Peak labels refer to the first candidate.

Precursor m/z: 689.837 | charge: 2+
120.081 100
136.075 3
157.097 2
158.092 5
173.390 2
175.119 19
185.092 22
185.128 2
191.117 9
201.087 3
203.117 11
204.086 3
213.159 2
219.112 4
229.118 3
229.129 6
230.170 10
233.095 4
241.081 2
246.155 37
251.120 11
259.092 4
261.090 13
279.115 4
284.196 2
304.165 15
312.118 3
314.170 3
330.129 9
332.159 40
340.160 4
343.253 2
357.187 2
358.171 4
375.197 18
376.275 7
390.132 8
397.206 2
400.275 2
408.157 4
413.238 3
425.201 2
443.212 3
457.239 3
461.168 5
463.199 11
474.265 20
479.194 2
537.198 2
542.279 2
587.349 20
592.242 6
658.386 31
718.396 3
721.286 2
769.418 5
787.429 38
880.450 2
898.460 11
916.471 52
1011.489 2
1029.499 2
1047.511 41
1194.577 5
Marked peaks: immonium F at 120.081; a2 at 157.097; y1-17 at 158.092; y1 at 175.119; b2 at 185.092; internal AL at 185.128; internal AF-28 at 191.117; internal EA at 201.087; internal LV at 213.159; internal AF at 219.112; internal VE at 229.118; y2-17 at 229.129; internal ME-28 at 233.095; internal EE-18 at 241.081; y2 at 246.155; internal FM-28 at 251.120; internal EE at 259.092; internal ME at 261.090; internal FM at 279.115; internal ALV at 284.196; a3 at 304.165; internal EEA-18 at 312.118; internal EAL at 314.170; internal EEA at 330.129; b3 at 332.159; y3-18 at 357.187; y3-17 at 358.171; y3 at 375.197; internal MEE at 390.132; internal FME at 408.157; internal EALV at 413.238; internal EEAL at 443.212; y4-17 at 457.239; internal MEEA at 461.168; b4 at 463.199; y4 at 474.265; internal AFME at 479.194; internal FMEE at 537.198; y5 at 587.349; b5 at 592.242; y6 at 658.386; b6 at 721.286; y7-18 at 769.418; y7 at 787.429; y8-18 at 898.460; y8 at 916.471; y9-18 at 1029.499; y9 at 1047.511; y10 at 1194.577
Ranking:
1. [Acetyl]-AAFMEEALVEAR - 0.99
Formula: C60H95N15O20S
Calculated mass: 1377.6599 Da
Explained intensity: 92%
Cleavages seen: 10 of 11
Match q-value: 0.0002
Source protein: RE41712p (Dmel\CG5292, Q9VEM0)
Location: 2-13
Species: Drosophila melanogaster
Neutral mass: 1377.659 Da
Residues whose order the peaks leave open: A1-A2

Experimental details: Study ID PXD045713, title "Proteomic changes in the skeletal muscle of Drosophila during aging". Biological source: Drosophila melanogaster. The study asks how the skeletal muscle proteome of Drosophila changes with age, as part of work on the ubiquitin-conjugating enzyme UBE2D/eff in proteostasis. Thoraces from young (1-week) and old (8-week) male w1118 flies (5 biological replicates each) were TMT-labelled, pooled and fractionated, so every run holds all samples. Conditions of this sample: run type: fraction series; strain: w1118; material: thorax (skeletal muscle), male; mixed conditions: age 1 week and 8 weeks; fraction: 1. Proteolysis: trypsin. Run on Orbitrap Fusion, fragmented with HCD.